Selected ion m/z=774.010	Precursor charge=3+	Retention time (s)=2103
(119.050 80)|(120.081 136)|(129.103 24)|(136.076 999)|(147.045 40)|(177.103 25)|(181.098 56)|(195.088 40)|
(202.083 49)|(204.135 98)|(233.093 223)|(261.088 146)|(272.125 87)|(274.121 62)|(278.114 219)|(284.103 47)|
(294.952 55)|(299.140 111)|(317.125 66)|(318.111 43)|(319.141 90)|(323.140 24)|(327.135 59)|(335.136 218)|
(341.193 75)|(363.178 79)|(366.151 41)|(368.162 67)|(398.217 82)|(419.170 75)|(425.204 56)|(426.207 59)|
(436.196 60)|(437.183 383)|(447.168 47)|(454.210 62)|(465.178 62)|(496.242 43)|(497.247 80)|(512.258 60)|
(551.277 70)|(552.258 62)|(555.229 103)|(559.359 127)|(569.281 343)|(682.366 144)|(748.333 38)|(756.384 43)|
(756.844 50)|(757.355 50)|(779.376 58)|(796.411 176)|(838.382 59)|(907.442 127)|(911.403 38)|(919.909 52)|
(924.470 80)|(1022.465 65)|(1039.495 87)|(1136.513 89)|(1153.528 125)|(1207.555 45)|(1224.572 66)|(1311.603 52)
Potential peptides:
#1 YNGFYYSNSANDQNLGNGHGK (near certain, 99%)
Formula: C100H138N30O35; Explained intensity: 69%; Protein match: Hyaluronan and proteoglycan link protein 3 (HAPLN3, Q96S86); Protein positions: 21-41; Organism: Homo sapiens
Labelled peaks:
m/z 204.14: y2
m/z 341.19: y3
m/z 398.22: y4
m/z 512.26: y5
m/z 569.28: y6
m/z 682.37: y7
m/z 796.41: y8
m/z 924.47: y9
m/z 1039.50: y10
m/z 1153.53: y11
m/z 1224.57: y12
m/z 1311.60: y13
m/z 756.84: y15²⁺
m/z 838.38: y16²⁺
m/z 919.91: y17²⁺
m/z 278.11: b2
m/z 335.14: b3
m/z 129.10: y1-H2O
m/z 552.26: y6-NH3
m/z 779.38: y8-NH3
m/z 907.44: y9-NH3
m/z 1022.47: y10-NH3
m/z 1136.51: y11-NH3
m/z 1207.56: y12-NH3
m/z 748.33: y15-NH3²⁺
m/z 911.40: y17-NH3²⁺
m/z 261.09: b2-NH3
m/z 317.13: b3-H2O
m/z 318.11: b3-NH3
m/z 465.18: b4-NH3
m/z 195.09: int GH
m/z 202.08: int SN
m/z 299.14: int YY-CO
m/z 319.14: int NGF
m/z 327.14: int YY
m/z 366.15: int GNGH
m/z 368.16: int GFY
m/z 120.08: imm. F
m/z 136.08: imm. Y

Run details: The analysed material came from Homo sapiens. The technique used to fragment the peptides was HCD.